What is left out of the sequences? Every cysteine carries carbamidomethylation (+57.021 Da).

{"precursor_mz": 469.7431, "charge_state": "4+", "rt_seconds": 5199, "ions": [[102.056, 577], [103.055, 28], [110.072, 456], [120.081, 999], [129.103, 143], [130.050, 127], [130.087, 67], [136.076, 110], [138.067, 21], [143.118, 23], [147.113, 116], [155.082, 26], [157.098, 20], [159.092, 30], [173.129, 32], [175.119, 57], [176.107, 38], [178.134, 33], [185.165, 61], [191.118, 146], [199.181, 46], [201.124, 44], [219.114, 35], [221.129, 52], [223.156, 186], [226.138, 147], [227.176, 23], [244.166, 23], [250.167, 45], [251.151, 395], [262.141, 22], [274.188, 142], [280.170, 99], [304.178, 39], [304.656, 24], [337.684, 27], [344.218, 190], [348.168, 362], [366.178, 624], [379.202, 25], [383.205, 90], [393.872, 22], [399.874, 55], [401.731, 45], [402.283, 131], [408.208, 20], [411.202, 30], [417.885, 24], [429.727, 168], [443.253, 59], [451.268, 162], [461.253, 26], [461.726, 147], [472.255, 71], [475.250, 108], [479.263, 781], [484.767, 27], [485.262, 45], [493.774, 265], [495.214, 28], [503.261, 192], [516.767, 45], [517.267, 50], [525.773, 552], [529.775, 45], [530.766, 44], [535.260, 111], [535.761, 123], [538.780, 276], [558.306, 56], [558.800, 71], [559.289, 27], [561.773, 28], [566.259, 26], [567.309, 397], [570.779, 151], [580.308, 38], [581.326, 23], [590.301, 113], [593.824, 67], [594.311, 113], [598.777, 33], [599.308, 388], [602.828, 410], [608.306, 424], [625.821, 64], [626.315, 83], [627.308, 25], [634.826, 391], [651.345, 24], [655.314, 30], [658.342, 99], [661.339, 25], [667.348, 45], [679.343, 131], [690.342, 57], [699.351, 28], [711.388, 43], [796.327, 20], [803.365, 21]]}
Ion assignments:
y1+ +K	147.113
y3+ +VR	402.283
y5++ +RE	344.218
y6++ +D	401.731
y7++ +M[Oxidation]	475.250
y8++ +T	525.773
y9++ +F	599.308
y9+++	399.874
y10++ +A	634.826
y11++ +E	699.351
b2+ +HL	251.151
b3+ +D	366.178
b4+ +I	479.263
b5+ +E	608.306
b5++	304.656
b6+ +A	679.343
y1-H2O+	129.103
y1-NH3+	130.087
y7-CH4SO++	443.253
y8-CH4SO++	493.774
y8-H2O++	516.767
y9-CH4SO++	567.309
y10-CH4SO++	602.828
y10-H2O++	625.821
y10-NH3++	626.315
y11-CH4SO++	667.348
y11-H2O++	690.342
b3-H2O+	348.168
b4-H2O+	461.253
b5-H2O+	590.301
b6-H2O+	661.339
a2+	223.156
a4+	451.268
a5+	580.308
a6+	651.345
int. AF-CO	191.118
int. AF	219.114
imm. E	102.056
imm. H	110.072
imm. F	120.081
y8-H2O++ isotope	517.267
Best candidate: HLDIEAFTM[Oxidation]DREVRK
P(correct): 0.99
Could also be: none found
PTMs: oxidation on M9
Formula: C80H130N24O26S
Monoisotopic mass: 1874.9309 Da
Backbone bonds with an ion: 11 of 14
Measured neutral mass: 1874.943 Da
Order not shown by the fragments: H1-L2, R11-E12, V13-R14

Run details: The material is from Homo sapiens. The sample: method: Q Exactive, LC-MS/MS. Fragmented using HCD.